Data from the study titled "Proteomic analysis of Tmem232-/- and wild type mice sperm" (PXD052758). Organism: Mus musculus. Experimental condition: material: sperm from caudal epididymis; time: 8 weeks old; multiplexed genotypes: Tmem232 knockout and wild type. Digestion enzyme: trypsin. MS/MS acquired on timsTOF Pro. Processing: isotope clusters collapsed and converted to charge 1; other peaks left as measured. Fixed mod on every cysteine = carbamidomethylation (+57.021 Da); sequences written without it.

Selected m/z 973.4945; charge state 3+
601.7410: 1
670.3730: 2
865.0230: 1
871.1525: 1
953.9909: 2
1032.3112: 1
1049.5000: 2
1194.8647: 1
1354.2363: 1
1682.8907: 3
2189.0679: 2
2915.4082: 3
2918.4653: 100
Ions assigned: 670.3730 b_6, 2189.0679 b_20, 2918.4653 prec
Best match: KAEEIVN(+0.98)GMIEAAKPVYTQDCPLAAAK
Estimated confidence: 30%
Also possible: ASLHHNM(+15.99)ALTSGQRNAPVEYKVTYSK (prob. 5%); something else (prob. 65%)
Neutral mass: 2917.462 Da